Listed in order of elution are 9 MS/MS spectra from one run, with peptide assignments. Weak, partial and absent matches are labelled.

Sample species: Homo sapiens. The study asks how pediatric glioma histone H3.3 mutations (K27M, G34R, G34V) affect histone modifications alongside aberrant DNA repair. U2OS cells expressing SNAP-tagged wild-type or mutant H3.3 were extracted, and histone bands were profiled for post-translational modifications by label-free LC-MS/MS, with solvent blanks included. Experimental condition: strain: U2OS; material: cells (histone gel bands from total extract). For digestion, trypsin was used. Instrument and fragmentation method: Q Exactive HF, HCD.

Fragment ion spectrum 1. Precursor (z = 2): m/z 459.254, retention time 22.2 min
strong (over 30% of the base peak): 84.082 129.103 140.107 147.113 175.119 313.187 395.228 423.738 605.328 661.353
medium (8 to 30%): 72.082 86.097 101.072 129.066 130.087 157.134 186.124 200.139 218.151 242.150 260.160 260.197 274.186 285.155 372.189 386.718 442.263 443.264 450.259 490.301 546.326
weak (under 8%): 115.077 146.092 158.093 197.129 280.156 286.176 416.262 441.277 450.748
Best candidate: AGKDSGK[Propionyl]AK
Estimated probability: 65%
Close rivals: AGK[Propionyl]DSGKAK [20%]
Observed mass: 916.493 Da
Fragment matches, taking the likeliest candidate:
84.08 Imm-K-NH3
101.07 a(2)
129.07 b(2)
129.10 y(1)-H2O
130.09 y(1)-NH3
147.11 y(1)
200.14 y(2)-H2O
218.15 y(2)
313.19 internal GK[Propionyl]A
372.19 b(4)
386.72 y(7)-NH3 2+
395.23 y(7) 2+
423.74 y(8) 2+
442.26 y(4)-NH3
450.75 prec-NH3 2+
546.33 y(5)
661.35 y(6)

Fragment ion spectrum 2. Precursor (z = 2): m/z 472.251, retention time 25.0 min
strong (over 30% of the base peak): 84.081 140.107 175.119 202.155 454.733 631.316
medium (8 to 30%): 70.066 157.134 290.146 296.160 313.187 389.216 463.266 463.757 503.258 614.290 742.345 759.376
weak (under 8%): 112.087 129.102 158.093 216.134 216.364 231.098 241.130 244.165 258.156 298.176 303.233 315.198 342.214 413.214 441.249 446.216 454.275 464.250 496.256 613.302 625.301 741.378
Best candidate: K[Propionyl]QQNVDR
Estimated probability: 80%
Close rivals: [Propionyl]-KQQNVDR [10%]
Observed mass: 942.487 Da
Fragment matches, taking the likeliest candidate:
112.09 Imm-R-NH3
157.13 a(1)
158.09 y(1)-NH3
175.12 y(1)
290.15 y(2)
296.16 b(2)-NH3
313.19 b(2)
389.22 y(3)
441.25 b(3)
503.26 y(4)
613.30 y(5)-H2O
614.29 y(5)-NH3
631.32 y(5)
742.35 y(6)-NH3
759.38 y(6)

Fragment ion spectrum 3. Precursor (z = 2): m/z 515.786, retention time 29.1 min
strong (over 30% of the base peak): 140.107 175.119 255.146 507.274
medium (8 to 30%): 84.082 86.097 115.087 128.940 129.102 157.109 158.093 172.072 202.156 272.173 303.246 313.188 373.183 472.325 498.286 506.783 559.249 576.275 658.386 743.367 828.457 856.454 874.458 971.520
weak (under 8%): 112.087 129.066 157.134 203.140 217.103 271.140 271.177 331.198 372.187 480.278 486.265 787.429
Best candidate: RSEGEK[Propionyl]IR
Estimated probability: 90%
Modifications: propionylation on K6; Matched intensity: 55%; Observed mass: 1029.557 Da
Fragment matches:
86.10 Imm-L/I
112.09 Imm-R-NH3
157.11 y(1)-H2O
158.09 y(1)-NH3
175.12 y(1)
271.18 y(2)-NH3
372.19 b(6) 2+
373.18 b(3)
472.33 y(3)
506.78 prec-H2O 2+
507.27 prec-NH3 2+
559.25 b(5)
658.39 y(5)
743.37 b(6)
787.43 y(6)
828.46 a(7)
856.45 b(7)
874.46 y(7)

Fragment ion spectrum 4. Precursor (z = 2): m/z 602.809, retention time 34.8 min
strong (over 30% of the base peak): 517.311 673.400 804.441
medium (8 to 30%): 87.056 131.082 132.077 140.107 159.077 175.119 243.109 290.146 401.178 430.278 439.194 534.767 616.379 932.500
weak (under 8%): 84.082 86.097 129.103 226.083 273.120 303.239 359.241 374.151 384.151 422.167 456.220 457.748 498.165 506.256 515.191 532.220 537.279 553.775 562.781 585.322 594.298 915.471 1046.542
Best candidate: SANQMGVSAK[Propionyl]R
Estimated probability: 90%
Modifications: propionylation on K10; Matched intensity: 76%; Observed mass: 1203.603 Da
Fragment matches:
87.06 Imm-N
131.08 a(2)
159.08 b(2)
175.12 y(1)
243.11 internal NQ
273.12 b(3)
359.24 y(2)
374.15 internal NQM
384.15 b(4)-NH3
401.18 b(4)
430.28 y(3)
457.75 y(8)-H2O 2+
515.19 b(5)-NH3
517.31 y(4)
532.22 b(5)
594.30 prec-NH3 2+
616.38 y(5)
673.40 y(6)
804.44 y(7)
915.47 y(8)-NH3
932.50 y(8)
1046.54 y(9)

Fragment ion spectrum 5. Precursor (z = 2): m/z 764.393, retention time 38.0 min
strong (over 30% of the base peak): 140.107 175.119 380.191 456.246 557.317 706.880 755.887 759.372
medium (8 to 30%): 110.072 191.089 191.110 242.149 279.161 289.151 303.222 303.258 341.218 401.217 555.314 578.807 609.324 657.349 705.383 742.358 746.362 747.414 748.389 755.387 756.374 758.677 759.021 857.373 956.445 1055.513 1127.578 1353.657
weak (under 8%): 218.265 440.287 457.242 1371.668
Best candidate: DVGK[Propionyl]VVDSDRPER
Estimated probability: 90%
Modifications: propionylation on K4; Matched intensity: 68%; Observed mass: 1526.771 Da
Fragment matches:
175.12 y(1)
242.15 internal GK[Propionyl]
341.22 internal VGK[Propionyl]
380.19 y(6) 2+
401.22 y(3)
440.29 internal VGK[Propionyl]V
456.25 b(4)
555.31 b(5)
557.32 y(4)
657.35 y(11) 2+
706.88 y(12) 2+
742.36 y(6)-NH3
755.39 prec-H2O 2+
755.89 prec-NH3 2+
759.37 y(6)
857.37 y(7)-NH3
956.45 y(8)-NH3
1055.51 y(9)-NH3
1127.58 b(10)
1353.66 b(12)

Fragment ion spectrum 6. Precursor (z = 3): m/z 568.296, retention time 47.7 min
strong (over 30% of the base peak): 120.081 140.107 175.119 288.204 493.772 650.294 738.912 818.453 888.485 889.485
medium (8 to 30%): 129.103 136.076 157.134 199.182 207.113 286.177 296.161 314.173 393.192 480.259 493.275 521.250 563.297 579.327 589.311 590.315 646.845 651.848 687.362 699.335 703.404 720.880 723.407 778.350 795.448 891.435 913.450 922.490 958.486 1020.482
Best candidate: K[Propionyl]ELQKELQEQMSR
Estimated probability: 45%
Close rivals: [Propionyl]-KELQKELQEQMSR [30%]
Observed mass: 1701.866 Da
Fragment matches, taking the likeliest candidate:
157.13 a(1)
175.12 y(1)
286.18 a(2)
296.16 b(2)-H2O
314.17 b(2)
393.19 y(3)
521.25 y(4)
646.85 b(10)-H2O 2+
650.29 y(5)
778.35 y(6)
891.44 y(7)
1020.48 y(8)

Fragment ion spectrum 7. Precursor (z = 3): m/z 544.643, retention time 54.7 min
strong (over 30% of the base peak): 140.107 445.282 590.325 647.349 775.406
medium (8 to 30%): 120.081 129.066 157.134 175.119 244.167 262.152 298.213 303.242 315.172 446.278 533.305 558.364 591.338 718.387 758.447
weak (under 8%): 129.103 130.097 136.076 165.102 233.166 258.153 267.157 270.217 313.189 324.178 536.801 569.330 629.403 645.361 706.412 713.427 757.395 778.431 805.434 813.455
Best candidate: FLK[Propionyl]IAEVGAGGSK[Propionyl]SR
Estimated probability: 90%
Modifications: propionylation on K3 and propionylation on K13; Matched intensity: 72%; Observed mass: 1630.907 Da
Fragment matches:
120.08 Imm-F
129.07 internal GA
175.12 y(1)
233.17 a(2)
258.15 y(4)-H2O 2+
262.15 y(2)
267.16 y(4) 2+
270.22 internal LK[Propionyl]-CO
298.21 internal LK[Propionyl]
315.17 y(6)-H2O 2+
324.18 y(6) 2+
445.28 b(3)
446.28 y(3)
533.31 y(4)
558.36 b(4)
590.33 y(5)
629.40 b(5)
647.35 y(6)
718.39 y(7)
757.40 y(8)-H2O
758.45 b(6)
775.41 y(8)

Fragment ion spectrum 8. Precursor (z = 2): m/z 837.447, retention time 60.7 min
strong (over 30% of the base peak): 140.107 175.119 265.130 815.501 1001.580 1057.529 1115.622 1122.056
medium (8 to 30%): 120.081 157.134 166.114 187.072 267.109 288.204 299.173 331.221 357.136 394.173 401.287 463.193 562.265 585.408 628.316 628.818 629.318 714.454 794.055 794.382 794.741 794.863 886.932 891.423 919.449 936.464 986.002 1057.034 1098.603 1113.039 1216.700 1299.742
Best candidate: ADSTK[Propionyl]NWTEK[Propionyl]ILR
Estimated probability: 90%
Modifications: propionylation on K5 and propionylation on K10; Matched intensity: 43%; Observed mass: 1672.879 Da
Fragment matches:
175.12 y(1)
187.07 b(2)
288.20 y(2)
299.17 internal K[Propionyl]N
401.29 y(3)
585.41 y(4)
714.45 y(5)
815.50 y(6)
1001.58 y(7)
1098.60 y(8)-NH3
1115.62 y(8)
1299.74 y(9)

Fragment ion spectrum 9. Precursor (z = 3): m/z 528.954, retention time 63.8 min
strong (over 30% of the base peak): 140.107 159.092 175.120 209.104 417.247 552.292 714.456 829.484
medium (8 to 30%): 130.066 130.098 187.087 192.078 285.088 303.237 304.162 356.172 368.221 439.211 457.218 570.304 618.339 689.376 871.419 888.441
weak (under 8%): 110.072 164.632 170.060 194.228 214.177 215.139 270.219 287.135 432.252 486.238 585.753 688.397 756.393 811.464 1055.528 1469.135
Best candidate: AHFTIWDK[Propionyl]LLER
Estimated probability: 90%
Modifications: propionylation on K8; Matched intensity: 62%; Observed mass: 1583.840 Da
Fragment matches:
110.07 Imm-H
159.09 Imm-W
175.12 y(1)
209.10 b(2)
215.14 internal TI
287.14 y(2)-NH3
304.16 y(2)
356.17 b(3)
417.25 y(3)
439.21 b(4)-H2O
457.22 b(4)
486.24 internal WDK[Propionyl]
552.29 b(5)-H2O
570.30 b(5)
714.46 y(5)
756.39 b(6)
811.46 y(6)-H2O
829.48 y(6)
871.42 b(7)
1055.53 b(8)